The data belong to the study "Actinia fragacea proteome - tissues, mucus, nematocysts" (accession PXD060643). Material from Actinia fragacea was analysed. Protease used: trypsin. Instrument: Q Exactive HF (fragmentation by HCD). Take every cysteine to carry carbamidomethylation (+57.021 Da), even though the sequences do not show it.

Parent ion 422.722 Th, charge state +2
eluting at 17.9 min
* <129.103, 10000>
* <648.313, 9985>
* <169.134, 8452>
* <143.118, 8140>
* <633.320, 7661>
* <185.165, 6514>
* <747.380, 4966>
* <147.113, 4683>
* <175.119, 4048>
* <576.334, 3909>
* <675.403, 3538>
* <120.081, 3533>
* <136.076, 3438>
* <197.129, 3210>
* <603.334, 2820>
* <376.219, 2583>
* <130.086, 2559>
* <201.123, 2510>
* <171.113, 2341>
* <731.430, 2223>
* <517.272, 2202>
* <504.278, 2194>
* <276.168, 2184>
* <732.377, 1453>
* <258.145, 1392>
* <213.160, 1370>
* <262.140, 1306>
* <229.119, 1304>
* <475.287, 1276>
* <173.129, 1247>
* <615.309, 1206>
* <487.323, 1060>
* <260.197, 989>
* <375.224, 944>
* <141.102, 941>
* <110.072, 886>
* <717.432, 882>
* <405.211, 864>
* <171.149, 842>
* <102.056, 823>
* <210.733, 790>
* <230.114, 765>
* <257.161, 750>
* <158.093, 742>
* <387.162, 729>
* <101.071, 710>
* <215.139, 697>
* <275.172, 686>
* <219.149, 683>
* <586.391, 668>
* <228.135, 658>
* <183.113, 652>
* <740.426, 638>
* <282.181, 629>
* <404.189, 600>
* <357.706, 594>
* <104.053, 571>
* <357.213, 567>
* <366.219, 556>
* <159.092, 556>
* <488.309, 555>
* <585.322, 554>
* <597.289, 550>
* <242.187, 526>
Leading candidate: PVMINDR, probability 98%
Modified residues: none | Molecular formula: C35H61N11O11S | Bonds covered: 5 of 6 | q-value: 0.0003 | Protein: Plasminogen-like (LOC116303098, A0A6P8ING9) | Observed mass: 843.429 Da | Order not shown by the fragments: N5-D6
Fragment matches:
* <129.103, 10000> = ?
* <648.313, 9985> = y5
* <169.134, 8452> = a2
* <143.118, 8140> = ?
* <633.320, 7661> = ?
* <185.165, 6514> = ?
* <747.380, 4966> = y6
* <147.113, 4683> = ?
* <175.119, 4048> = y1
* <576.334, 3909> = ?
* <675.403, 3538> = ?
* <120.081, 3533> = ?
* <136.076, 3438> = ?
* <197.129, 3210> = b2
* <603.334, 2820> = ?
* <376.219, 2583> = ?
* <130.086, 2559> = ?
* <201.123, 2510> = ?
* <171.113, 2341> = ?
* <731.430, 2223> = ?
* <517.272, 2202> = y4
* <504.278, 2194> = ?
* <276.168, 2184> = ?
* <732.377, 1453> = ?
* <258.145, 1392> = ?
* <213.160, 1370> = ?
* <262.140, 1306> = ?
* <229.119, 1304> = ?
* <475.287, 1276> = ?
* <173.129, 1247> = ?
* <615.309, 1206> = ?
* <487.323, 1060> = ?
* <260.197, 989> = ?
* <375.224, 944> = ?
* <141.102, 941> = ?
* <110.072, 886> = ?
* <717.432, 882> = ?
* <405.211, 864> = ?
* <171.149, 842> = ?
* <102.056, 823> = ?
* <210.733, 790> = ?
* <230.114, 765> = ?
* <257.161, 750> = ?
* <158.093, 742> = y1-17
* <387.162, 729> = y3-17
* <101.071, 710> = ?
* <215.139, 697> = ?
* <275.172, 686> = ?
* <219.149, 683> = ?
* <586.391, 668> = ?
* <228.135, 658> = ?
* <183.113, 652> = ?
* <740.426, 638> = ?
* <282.181, 629> = ?
* <404.189, 600> = y3
* <357.706, 594> = ?
* <104.053, 571> = M immonium
* <357.213, 567> = ?
* <366.219, 556> = ?
* <159.092, 556> = ?
* <488.309, 555> = ?
* <585.322, 554> = ?
* <597.289, 550> = ?
* <242.187, 526> = ?